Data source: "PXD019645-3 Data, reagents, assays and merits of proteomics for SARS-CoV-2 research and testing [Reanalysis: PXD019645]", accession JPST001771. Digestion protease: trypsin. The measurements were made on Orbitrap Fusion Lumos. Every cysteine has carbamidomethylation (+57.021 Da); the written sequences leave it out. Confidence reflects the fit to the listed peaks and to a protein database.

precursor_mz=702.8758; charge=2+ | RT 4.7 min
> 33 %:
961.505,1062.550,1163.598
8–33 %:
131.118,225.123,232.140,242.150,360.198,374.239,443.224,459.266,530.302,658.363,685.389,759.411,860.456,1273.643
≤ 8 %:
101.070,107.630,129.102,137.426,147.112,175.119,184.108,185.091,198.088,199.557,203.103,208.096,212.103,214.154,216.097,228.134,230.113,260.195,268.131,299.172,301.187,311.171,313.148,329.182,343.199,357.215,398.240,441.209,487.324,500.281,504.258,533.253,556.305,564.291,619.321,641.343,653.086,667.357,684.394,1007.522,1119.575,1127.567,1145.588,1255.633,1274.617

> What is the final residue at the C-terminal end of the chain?
R = arginine.

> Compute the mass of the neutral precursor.
1403.737 Da, calculated as (m/z − 1.00728) × 2.

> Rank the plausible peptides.
IQTTTTTQAVQGR
Estimated probability: 99%
Lower-ranked matches: none

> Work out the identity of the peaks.
101.070 Q immonium; 175.119 y1+; 185.091 internal TT-H2O; 203.103 internal TT; 212.103 internal QT-H2O; 214.154 a2+; 225.123 b2-NH3+; 228.134 internal VQ; 230.113 internal QT; 232.140 y2+; 242.150 b2+; 299.172 internal QAV; 343.199 b3+; 360.198 y3+; 459.266 y4+; 530.302 y5+; 658.363 y6+; 759.411 y7+; 860.456 y8+; 961.505 y9+; 1062.550 y10+; 1145.588 y11-H2O+; 1163.598 y11+; 1273.643 y12-H2O+

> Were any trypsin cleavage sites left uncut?
No missed sites.